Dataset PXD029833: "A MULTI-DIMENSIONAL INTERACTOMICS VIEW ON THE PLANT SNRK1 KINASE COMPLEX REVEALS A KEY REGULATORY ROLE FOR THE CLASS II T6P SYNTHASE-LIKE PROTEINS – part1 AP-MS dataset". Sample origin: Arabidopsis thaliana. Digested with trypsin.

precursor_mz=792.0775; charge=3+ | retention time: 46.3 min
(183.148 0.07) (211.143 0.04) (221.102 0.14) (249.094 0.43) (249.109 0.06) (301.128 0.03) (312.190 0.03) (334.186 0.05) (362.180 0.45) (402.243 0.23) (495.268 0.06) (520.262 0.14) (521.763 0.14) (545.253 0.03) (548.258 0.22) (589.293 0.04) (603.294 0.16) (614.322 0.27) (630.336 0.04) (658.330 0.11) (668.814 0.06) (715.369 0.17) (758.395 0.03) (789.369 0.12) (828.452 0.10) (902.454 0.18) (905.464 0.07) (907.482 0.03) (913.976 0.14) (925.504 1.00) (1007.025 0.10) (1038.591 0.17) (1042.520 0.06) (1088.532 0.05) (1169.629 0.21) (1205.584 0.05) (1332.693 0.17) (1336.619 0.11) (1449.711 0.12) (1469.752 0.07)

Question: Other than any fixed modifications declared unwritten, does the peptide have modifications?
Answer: Yes, it has cyclisation to pyroglutamate on the N-terminus.

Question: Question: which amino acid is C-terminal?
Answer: R = arginine.

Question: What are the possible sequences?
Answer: (-17.03)-QHLWPLFHYMLPLTPDLGGR (confidence 99%)

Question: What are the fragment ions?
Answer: 925.504 [y9] | 362.180 [b3] | 249.094 [b2] | 614.322 [y6] | 402.243 [y4] | 548.258 [b4] | 1169.629 [y11] | 1332.693 [y12] | 1038.591 [y10] | 715.369 [y7] | 603.294 [b9^2] | 221.102 [a2] | 913.976 [y16^2] | 520.262 [a4] | 521.763 [b8^2] | 1449.711 [b11] | 789.369 [internal-PLFHYM] | 658.330 [y12-17^2] | 1336.619 [b10] | 1007.025 [y17^2] | 828.452 [y8] | 1469.752 [y13] | 905.464 [b7] | 183.148 [internal-PL-28] | 495.268 [internal-PLFH] | 1042.520 [b8] | 668.814 [b10^2] | 334.186 [a3] | 1205.584 [b9] | 211.143 [internal-PL] | 758.395 [b6] | 312.190 [internal-PLT] | 545.253 [internal-HYML] | 301.128 [internal-HY]